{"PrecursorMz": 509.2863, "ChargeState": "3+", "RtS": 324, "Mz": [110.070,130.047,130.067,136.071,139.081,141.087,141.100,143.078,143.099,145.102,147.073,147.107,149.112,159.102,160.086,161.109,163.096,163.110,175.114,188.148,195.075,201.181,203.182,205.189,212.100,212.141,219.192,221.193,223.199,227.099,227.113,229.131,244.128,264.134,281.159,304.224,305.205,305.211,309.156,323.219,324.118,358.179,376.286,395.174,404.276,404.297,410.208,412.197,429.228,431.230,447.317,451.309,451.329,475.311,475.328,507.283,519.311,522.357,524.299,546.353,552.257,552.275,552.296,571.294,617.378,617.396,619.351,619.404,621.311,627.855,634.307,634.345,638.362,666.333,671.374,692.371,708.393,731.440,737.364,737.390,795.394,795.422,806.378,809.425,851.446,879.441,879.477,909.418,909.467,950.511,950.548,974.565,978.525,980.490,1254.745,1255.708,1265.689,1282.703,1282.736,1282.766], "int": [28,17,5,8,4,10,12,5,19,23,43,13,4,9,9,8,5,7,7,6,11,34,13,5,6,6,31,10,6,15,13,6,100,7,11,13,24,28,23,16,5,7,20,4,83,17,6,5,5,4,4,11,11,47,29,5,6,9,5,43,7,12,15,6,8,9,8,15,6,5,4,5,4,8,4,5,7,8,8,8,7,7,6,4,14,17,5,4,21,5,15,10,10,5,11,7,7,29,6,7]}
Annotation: y2 +PQ (244.13) | y5 +PPN (552.28) | y6 +R (708.39) | y7 +S (795.42) | y8 +N (909.47) | y9 +A (980.49) | b1 +[iTRAQ8plex]-V (404.28) | b2 +A (475.31) | b3 +A (546.35) | b4 +A (617.40) | b5 +N (731.44) | b7 +SR (974.57) | b10 +PPN (1282.70) | y2-NH3 (227.10) | b10-NH3 (1265.69) | a1 (376.29) | a2 (447.32) | internal PPN (309.16) | internal NSR (358.18) | tag ion (305.21)
Interpretation: [iTRAQ8plex]-VAAANSRPPNPQ (almost certain)
Molecular formula: C58[13C]7H108N21[15N]O20; Intensity explained: 37%; Bonds covered: 8 of 11; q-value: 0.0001; Observed mass: 1524.837 Da

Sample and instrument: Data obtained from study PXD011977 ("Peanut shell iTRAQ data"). organism=Arachis hypogaea. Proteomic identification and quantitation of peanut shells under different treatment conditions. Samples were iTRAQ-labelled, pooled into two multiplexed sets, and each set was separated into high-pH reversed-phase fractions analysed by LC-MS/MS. The sample: run type: fraction series; material: shell; extract: high-pH reversed-phase peptide fraction; itraq channels: mixed treatment conditions. Digested with trypsin. Spectrometer: TripleTOF 5600.